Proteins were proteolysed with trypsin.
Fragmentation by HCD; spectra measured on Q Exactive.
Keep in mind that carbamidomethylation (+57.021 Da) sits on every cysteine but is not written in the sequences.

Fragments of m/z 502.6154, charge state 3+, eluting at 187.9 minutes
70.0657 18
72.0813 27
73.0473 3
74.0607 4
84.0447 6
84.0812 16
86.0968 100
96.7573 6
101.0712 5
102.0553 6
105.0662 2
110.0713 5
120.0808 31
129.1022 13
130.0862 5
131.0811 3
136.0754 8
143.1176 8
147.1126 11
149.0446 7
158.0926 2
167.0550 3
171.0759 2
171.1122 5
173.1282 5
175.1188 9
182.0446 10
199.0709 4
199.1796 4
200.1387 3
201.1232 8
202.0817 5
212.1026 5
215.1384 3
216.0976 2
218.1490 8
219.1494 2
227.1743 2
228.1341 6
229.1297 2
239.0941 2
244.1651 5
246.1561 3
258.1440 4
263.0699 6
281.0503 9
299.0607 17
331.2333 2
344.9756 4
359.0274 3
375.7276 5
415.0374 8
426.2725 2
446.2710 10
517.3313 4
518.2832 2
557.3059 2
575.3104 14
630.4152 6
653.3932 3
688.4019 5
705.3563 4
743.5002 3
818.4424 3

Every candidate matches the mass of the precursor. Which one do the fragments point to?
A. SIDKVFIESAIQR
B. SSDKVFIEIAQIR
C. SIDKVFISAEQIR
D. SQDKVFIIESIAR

D. The b and y ions that match come to 2 for A, 1 for B, 2 for C and 8 for D.

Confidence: high
Explained peaks: {"72.0813": "imm V", "84.0447": "imm E-H2O", "84.0812": "imm K-NH3", "86.0968": "imm L/I", "101.0712": "imm Q", "102.0553": "imm E", "120.0808": "imm F", "158.0926": "y1-NH3", "173.1282": "internal SI-CO", "175.1188": "y1", "199.0709": "b2-NH3", "199.1796": "internal II-CO", "201.1232": "internal SI", "216.0976": "b2", "227.1743": "internal II", "229.1297": "y2-NH3", "246.1561": "y2", "446.2710": "y4", "557.3059": "y5-H2O", "575.3104": "y5", "688.4019": "y6", "705.3563": "b6", "818.4424": "b7"}
Likely also present: DM[Oxidation]LISVIAK (2+), giving y1 147.1126, y2 218.1490, b2 263.0699, y3 331.2333, y5 517.3313, y6 630.4152, y7 743.5002